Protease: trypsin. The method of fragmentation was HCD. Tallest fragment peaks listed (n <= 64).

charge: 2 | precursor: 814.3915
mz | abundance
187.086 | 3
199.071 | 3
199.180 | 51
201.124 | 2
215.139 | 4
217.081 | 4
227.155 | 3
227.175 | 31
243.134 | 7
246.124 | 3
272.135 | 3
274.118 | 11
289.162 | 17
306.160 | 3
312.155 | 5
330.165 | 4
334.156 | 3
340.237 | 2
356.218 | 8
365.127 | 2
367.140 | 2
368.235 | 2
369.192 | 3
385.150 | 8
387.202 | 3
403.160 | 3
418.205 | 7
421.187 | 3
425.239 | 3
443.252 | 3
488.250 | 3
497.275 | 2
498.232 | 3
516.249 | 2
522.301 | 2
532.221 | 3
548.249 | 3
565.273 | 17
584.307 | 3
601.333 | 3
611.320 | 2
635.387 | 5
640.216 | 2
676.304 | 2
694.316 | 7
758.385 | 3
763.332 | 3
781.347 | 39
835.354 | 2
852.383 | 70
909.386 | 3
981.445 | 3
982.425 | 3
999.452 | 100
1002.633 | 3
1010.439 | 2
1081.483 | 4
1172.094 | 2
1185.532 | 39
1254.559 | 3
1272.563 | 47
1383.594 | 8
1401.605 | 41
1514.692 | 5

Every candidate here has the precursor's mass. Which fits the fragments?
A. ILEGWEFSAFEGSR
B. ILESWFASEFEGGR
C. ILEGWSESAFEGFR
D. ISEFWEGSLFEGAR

Answer: B (ILESWFASEFEGGR). Matched b and y fragment ions: 5 for A, 14 for B, 5 for C and 3 for D.

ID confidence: very high, 99%
Annotation: {"y9": 999.452, "y8": 852.383, "a2": 199.180, "y11": 1272.563, "y12": 1401.605, "y7": 781.347, "y10": 1185.532, "b2": 227.175, "y5": 565.273, "y3": 289.162, "int. SW": 274.118, "int. ESW-H2O": 385.150, "y12-H2O": 1383.594, "b3": 356.218, "y4": 418.205, "y6": 694.316, "int. LE": 243.134, "int. LES-H2O": 312.155, "y13": 1514.692, "int. LE-CO": 215.139, "int. ES": 217.081, "int. LES": 330.165, "y9-NH3": 982.425, "int. SWF": 421.187, "y9-H2O": 981.445, "int. ESW": 403.160, "int. WF-CO": 306.160, "int. ES-H2O": 199.071, "b6-H2O": 758.385, "y11-H2O": 1254.559, "y5-NH3": 548.249, "y3-NH3": 272.135, "int. SW-CO": 246.124, "y7-H2O": 763.332, "int. WF": 334.156, "b4": 443.252, "b4-H2O": 425.239, "y6-H2O": 676.304, "y8-NH3": 835.354, "b5-H2O": 611.320}